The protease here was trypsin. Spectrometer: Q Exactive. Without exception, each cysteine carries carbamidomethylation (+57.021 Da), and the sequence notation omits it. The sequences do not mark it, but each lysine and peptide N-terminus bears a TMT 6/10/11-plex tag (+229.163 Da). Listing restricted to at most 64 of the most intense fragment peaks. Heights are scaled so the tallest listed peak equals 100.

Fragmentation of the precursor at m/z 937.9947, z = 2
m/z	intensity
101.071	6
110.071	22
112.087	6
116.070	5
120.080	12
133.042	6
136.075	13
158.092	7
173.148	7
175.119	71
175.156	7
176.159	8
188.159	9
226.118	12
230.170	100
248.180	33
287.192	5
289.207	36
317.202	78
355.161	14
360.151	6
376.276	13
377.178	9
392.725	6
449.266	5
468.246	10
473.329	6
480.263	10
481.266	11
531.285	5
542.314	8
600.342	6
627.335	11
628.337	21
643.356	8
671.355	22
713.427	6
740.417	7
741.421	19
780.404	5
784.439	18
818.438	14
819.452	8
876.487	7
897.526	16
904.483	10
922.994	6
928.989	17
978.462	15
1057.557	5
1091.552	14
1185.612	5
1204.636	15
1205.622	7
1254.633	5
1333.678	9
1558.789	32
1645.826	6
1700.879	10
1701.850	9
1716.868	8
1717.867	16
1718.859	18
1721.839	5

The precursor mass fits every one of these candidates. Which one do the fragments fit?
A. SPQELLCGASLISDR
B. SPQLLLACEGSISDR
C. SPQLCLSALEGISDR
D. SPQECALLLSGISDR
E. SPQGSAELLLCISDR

Choice A (SPQELLCGASLISDR). Matching the b and y ions to the spectrum gives 16 for A, 7 for B, 7 for C, 9 for D and 7 for E.

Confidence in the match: 99%
Ions assigned:
- imm Q, 101.071
- imm R-NH3, 112.087
- imm C(cam), 133.042
- y1-NH3+, 158.092
- y1+, 175.119
- internal PQ, 226.118
- tag ion, 230.170
- a1+, 289.207
- b1+, 317.202
- internal PQE, 355.161
- y3-NH3+, 360.151
- y3+, 377.178
- internal PQEL, 468.246
- b3+, 542.314
- b4+, 671.355
- b5+, 784.439
- y8+, 818.438
- b6+, 897.526
- precursor-H2O++, 928.989
- y9+, 978.462
- b7+, 1057.557
- y10+, 1091.552
- b9+, 1185.612
- y11+, 1204.636
- b10-H2O+, 1254.633
- y12+, 1333.678
- y14+, 1558.789
- b14+, 1700.879